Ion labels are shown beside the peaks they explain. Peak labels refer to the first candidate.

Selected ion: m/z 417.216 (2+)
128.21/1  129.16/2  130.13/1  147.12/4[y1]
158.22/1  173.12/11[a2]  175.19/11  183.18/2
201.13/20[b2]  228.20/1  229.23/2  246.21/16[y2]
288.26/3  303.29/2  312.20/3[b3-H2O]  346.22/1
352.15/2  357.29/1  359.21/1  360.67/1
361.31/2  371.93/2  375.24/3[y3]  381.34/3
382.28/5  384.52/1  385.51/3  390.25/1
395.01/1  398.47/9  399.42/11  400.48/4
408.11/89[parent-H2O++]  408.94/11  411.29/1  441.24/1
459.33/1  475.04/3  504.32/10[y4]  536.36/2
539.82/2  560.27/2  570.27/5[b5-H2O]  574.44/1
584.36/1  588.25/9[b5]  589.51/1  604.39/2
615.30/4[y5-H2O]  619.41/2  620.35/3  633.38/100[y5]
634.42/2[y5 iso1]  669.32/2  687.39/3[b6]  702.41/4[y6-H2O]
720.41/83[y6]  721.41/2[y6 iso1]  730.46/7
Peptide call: ISEEEVK - near certain
Chemical formula: C35H60N8O15 | Theoretical neutral mass: 832.4178 Da | Matched intensity: 76% | Backbone bonds with an ion: 6 of 6 | Observed mass: 832.417 Da | Residues the ladder does not order: none

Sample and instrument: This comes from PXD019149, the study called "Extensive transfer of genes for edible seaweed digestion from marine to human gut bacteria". The sample was taken from Bacteroides thetaiotaomicron. Conditions of this sample: strain: 3731. Protein digestion was performed with trypsin. Precursors were fragmented using CID; instrument: LTQ Orbitrap Classic. Fragment tolerance: 0.5 m/z.